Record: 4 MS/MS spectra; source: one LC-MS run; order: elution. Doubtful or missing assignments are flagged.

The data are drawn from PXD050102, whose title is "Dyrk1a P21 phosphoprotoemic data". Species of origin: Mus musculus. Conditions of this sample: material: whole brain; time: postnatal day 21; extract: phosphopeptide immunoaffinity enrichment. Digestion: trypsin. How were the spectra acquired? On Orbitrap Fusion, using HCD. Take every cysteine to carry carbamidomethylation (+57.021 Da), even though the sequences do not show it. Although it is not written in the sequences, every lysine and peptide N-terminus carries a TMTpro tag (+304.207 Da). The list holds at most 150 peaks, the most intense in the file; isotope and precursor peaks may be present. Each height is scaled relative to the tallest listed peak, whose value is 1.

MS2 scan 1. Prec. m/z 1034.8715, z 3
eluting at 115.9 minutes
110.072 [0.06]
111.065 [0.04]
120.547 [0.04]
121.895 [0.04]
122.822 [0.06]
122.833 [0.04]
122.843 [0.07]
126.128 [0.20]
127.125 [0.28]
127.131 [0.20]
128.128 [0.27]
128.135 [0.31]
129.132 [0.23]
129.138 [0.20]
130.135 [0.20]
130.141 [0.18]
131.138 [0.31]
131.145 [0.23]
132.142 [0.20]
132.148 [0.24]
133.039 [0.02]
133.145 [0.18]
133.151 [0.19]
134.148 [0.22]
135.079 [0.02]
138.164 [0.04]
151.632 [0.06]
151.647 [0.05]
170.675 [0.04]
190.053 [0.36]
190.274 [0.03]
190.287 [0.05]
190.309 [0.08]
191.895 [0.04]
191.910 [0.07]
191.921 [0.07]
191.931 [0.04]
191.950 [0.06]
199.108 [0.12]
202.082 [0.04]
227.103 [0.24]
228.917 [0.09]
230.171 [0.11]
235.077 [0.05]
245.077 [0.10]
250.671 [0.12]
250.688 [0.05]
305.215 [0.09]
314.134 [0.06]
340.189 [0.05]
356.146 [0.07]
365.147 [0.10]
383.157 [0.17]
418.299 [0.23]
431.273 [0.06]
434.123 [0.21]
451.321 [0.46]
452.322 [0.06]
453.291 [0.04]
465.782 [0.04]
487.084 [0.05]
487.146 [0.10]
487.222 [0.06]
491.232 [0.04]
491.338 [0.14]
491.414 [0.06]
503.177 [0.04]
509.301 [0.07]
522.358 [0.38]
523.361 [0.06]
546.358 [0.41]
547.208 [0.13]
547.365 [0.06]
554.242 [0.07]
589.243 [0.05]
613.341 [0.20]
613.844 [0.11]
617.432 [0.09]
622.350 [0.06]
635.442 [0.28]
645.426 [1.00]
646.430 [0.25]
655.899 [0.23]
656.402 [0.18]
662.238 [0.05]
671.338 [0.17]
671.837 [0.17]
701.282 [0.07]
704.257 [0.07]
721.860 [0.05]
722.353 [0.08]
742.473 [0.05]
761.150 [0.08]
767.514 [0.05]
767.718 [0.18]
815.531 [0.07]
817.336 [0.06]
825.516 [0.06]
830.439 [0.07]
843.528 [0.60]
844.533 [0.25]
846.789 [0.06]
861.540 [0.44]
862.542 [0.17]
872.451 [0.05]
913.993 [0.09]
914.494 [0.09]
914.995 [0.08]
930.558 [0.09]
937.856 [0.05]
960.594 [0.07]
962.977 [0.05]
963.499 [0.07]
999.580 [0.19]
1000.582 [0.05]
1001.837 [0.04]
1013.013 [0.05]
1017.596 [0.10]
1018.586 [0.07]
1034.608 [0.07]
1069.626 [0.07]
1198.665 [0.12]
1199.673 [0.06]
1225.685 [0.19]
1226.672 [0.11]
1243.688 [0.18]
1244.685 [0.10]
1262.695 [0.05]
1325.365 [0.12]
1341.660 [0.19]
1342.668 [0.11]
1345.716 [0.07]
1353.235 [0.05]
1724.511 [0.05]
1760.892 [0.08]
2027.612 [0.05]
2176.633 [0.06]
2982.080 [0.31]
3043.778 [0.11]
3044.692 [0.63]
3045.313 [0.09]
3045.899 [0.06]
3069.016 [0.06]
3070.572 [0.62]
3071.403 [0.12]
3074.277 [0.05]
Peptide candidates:
  LQVPTPEEM[Oxidation]SNLTPESS[Phospho]PELAK at M+1: 0.95
  LQVPTPEEM[Oxidation]SNLTPES[Phospho]SPELAK at M+1: 0.05
Positional isomers that this scan does not fully resolve.
Modified residues: oxidation on M9 and phosphorylation on S17 | Bond coverage: 13 of 21 | Taxon: Mus musculus
Peak annotations (top candidate): tag reporter 126.13, tag reporter 127.13, tag reporter 127.13, tag reporter 128.13, tag reporter 128.14, tag reporter 129.13, tag reporter 129.14, tag reporter 130.14, tag reporter 130.14, tag reporter 131.14, tag reporter 131.15, tag reporter 132.14, tag reporter 132.15, tag reporter 133.15, tag reporter 133.15, tag reporter 134.15, intact tag 305.22, internal-PES 314.13, internal-PEL 340.19, internal-PEE 356.15, b1 418.30, y5^2 431.27, y1 451.32, y1 13C 452.32, y6-H3PO4^2 465.78, y7-H3PO4^2 509.30, y2 522.36, y2 13C 523.36, b2 546.36, b2 13C 547.37, a3 617.43, y9-H3PO4^2 622.35, y3 635.44, b3 645.43, b3 13C 646.43, y9^2 671.34, y9^2 13C 671.84, internal-PTPEEM[Oxidation] 701.28, internal-PEEM[Oxidation]SN 704.26, y10^2 721.86, b4 742.47, a5 815.53, b5-H2O 825.52, b5 843.53, b5 13C 844.53, y5 861.54, y5 13C 862.54, y6-H3PO4 930.56, y7-H3PO4 1017.60, b7 1069.63, b8 1198.67, b8 13C 1199.67, y9-H3PO4 1243.69, y9-H3PO4 13C 1244.69, y9 1341.66, y9 13C 1342.67, b13 1760.89

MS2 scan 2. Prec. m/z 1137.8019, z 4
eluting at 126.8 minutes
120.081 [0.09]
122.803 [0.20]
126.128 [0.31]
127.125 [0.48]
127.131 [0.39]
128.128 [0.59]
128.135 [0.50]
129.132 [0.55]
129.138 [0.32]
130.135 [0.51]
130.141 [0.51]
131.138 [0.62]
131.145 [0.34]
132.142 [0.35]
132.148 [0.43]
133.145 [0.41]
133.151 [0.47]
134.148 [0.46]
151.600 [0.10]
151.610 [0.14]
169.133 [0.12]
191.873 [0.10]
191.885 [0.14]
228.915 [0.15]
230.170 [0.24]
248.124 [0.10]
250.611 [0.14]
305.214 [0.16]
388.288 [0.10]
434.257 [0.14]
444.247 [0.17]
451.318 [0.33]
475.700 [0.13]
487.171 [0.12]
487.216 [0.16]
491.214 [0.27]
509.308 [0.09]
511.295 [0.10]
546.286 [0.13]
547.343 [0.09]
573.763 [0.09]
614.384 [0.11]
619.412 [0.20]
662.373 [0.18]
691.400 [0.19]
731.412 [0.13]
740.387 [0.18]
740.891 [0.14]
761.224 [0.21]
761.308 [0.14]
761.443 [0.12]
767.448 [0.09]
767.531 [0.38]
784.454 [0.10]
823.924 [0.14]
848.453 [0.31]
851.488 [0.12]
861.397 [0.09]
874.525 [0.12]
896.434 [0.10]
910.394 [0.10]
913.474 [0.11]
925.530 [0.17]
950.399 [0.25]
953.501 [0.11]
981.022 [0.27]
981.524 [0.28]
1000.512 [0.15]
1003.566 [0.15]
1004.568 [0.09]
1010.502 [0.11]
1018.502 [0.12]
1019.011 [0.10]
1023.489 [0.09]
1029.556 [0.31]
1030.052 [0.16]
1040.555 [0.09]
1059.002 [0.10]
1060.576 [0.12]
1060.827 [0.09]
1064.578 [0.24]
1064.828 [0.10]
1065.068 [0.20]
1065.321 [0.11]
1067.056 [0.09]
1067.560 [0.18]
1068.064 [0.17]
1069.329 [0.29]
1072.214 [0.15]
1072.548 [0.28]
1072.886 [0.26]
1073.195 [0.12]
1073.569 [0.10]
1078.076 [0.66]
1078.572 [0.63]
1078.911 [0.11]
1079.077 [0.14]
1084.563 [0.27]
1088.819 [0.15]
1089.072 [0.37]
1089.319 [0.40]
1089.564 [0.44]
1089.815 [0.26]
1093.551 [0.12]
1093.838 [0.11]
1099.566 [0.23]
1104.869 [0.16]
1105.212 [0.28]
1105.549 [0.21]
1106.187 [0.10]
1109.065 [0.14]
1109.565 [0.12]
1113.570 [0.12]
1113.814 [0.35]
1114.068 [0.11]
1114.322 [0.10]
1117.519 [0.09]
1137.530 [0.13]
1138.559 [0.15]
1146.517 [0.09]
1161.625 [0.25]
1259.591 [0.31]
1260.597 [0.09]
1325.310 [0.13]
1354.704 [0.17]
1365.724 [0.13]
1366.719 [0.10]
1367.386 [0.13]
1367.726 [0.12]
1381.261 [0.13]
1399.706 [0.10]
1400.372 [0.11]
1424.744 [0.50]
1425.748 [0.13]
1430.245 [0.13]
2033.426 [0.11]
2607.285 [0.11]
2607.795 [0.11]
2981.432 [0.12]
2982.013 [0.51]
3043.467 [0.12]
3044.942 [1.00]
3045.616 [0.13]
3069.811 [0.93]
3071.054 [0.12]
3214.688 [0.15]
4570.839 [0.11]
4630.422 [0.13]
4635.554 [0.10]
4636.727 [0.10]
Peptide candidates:
  EIDVLEFGES[Phospho]APAASKENSAAPS[Phospho]PGRPQSAS[Phospho]PAK: 0.45
  EIDVLEFGESAPAASKENS[Phospho]AAPS[Phospho]PGRPQSAS[Phospho]PAK: 0.10
  EIDVLEFGES[Phospho]APAASKENSAAPS[Phospho]PGRPQS[Phospho]ASPAK: 0.10
  EIDVLEFGES[Phospho]APAASKENS[Phospho]AAPSPGRPQSAS[Phospho]PAK: 0.05
Positional isomers that this scan does not fully resolve.
Peak annotations (top candidate): F immonium 120.08, tag reporter 126.13, tag reporter 127.13, tag reporter 127.13, tag reporter 128.13, tag reporter 128.14, tag reporter 129.13, tag reporter 129.14, tag reporter 130.14, tag reporter 130.14, tag reporter 131.14, tag reporter 131.15, tag reporter 132.14, tag reporter 132.15, tag reporter 133.15, tag reporter 133.15, tag reporter 134.15, intact tag 305.21, b1 434.26, y1 451.32, b2 547.34, y3 619.41, b3 662.37, y11-H3PO4^2 691.40, y11^2 740.39, y11^2 13C 740.89, b4 761.44, b5 874.53, b6 1003.57, b6 13C 1004.57, y21-H3PO4^2 1354.70

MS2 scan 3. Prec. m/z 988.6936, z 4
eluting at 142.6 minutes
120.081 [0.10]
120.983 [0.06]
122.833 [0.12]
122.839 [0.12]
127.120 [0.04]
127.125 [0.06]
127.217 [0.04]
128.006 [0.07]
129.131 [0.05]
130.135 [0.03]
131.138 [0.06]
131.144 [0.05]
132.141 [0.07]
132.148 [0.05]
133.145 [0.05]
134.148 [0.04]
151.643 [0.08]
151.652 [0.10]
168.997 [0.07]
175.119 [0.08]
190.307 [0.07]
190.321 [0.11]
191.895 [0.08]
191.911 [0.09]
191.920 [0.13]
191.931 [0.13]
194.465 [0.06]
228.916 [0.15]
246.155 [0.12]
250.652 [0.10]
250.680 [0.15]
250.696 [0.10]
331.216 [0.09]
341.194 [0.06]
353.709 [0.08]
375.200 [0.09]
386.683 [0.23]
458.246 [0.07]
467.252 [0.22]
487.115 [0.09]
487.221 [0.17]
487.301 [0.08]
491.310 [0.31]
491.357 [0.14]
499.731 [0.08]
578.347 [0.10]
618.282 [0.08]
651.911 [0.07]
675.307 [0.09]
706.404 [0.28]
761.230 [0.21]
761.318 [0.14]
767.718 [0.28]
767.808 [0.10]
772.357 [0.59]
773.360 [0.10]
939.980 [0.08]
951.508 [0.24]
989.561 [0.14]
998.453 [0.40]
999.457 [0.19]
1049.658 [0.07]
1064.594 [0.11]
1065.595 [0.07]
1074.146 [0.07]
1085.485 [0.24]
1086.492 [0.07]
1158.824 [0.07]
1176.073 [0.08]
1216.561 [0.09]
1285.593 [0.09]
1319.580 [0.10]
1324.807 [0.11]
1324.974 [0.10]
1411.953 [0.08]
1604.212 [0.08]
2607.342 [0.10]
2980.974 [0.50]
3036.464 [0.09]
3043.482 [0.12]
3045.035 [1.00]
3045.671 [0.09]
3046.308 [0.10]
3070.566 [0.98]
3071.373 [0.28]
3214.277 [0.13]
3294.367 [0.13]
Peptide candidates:
  SVSGASTGLS[Phospho]SSPLSS[Phospho]PRS[Phospho]PVFSFSPEPGAGDEAR: 0.15
  SVSGASTGLS[Phospho]SS[Phospho]PLSS[Phospho]PRSPVFSFSPEPGAGDEAR: 0.15
  SVSGASTGLSS[Phospho]S[Phospho]PLSS[Phospho]PRSPVFSFSPEPGAGDEAR: 0.15
  SVSGASTGLSS[Phospho]SPLSS[Phospho]PRS[Phospho]PVFSFSPEPGAGDEAR: 0.15
Positional isomers that this scan does not fully resolve.
Peak annotations (top candidate): F immonium 120.08, tag reporter 127.12, tag reporter 127.13, tag reporter 129.13, tag reporter 130.14, tag reporter 131.14, tag reporter 131.14, tag reporter 132.14, tag reporter 132.15, tag reporter 133.15, tag reporter 134.15, y1 175.12, y2 246.16, y3 375.20, y8^2 386.68, b2 491.31, y10^2 499.73, b3 578.35, y6 618.28, y7 675.31, b5 706.40, y8 772.36, y8 13C 773.36, b8 951.51, y10 998.45, y10 13C 999.46, b9 1064.59, b9 13C 1065.60, y11 1085.49, y11 13C 1086.49, y13 1319.58

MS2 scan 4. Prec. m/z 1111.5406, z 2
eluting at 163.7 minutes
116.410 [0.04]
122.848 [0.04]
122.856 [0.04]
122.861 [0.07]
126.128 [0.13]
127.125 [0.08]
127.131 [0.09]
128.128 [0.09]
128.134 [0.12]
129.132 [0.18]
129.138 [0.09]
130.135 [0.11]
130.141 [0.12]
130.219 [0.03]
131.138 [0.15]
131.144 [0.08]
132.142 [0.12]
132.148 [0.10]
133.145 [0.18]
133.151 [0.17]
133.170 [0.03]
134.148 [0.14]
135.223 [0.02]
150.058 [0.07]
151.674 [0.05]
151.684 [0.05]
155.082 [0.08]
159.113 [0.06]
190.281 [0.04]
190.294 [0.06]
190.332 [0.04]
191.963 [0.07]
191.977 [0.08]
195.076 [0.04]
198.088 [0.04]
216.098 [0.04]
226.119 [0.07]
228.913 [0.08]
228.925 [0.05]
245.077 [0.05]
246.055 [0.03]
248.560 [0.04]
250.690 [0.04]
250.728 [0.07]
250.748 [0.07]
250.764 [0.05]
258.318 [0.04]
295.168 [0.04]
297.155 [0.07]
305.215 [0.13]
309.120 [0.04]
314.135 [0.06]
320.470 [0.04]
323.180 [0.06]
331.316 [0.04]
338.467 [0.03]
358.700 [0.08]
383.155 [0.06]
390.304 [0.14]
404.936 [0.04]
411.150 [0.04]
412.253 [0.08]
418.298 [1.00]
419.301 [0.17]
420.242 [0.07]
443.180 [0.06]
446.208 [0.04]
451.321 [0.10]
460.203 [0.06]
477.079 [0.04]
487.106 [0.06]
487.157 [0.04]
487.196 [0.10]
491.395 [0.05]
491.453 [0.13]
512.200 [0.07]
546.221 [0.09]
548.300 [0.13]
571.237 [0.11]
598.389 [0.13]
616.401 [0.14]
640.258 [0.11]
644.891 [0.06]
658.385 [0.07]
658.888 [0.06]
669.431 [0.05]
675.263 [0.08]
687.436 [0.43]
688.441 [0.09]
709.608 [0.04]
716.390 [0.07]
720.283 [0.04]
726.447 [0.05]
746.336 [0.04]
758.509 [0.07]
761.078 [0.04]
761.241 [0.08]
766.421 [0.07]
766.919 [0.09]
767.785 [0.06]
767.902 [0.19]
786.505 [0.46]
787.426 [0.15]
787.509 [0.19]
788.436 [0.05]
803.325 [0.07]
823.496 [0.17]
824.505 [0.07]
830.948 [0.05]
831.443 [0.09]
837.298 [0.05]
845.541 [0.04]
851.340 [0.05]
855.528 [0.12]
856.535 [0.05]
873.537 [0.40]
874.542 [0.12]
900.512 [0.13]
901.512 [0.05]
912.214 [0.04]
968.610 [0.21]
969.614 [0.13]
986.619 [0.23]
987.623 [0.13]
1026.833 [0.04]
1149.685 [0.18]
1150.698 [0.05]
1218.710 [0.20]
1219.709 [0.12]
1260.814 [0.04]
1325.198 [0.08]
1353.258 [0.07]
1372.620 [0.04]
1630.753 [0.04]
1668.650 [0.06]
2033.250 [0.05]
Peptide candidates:
  LPTAVSLYS[Phospho]PTDEQSVM: 0.98
Modified residues: phosphorylation on S9 | Bond coverage: 8 of 16 | Taxon: Mus musculus
Peak annotations: tag reporter 126.13, tag reporter 127.13, tag reporter 127.13, tag reporter 128.13, tag reporter 128.13, tag reporter 129.13, tag reporter 129.14, tag reporter 130.14, tag reporter 130.14, tag reporter 131.14, tag reporter 131.14, tag reporter 132.14, tag reporter 132.15, tag reporter 133.15, tag reporter 133.15, tag reporter 134.15, y1 150.06, intact tag 305.22, internal-PTD 314.14, a1 390.30, b1 418.30, b1 13C 419.30, internal-PTDE 443.18, y4-H2O 446.21, internal-PTDEQ 571.24, b3-H2O 598.39, b3 616.40, b4-H2O 669.43, b4 687.44, b4 13C 688.44, a5 758.51, b5 786.51, b5 13C 787.51, a6 845.54, b6-H2O 855.53, b6-H2O 13C 856.54, b6 873.54, b6 13C 874.54, b7-H2O 968.61, b7-H2O 13C 969.61, b7 986.62, b7 13C 987.62, b8 1149.69, b8 13C 1150.70, b9-H3PO4 1218.71, b9-H3PO4 13C 1219.71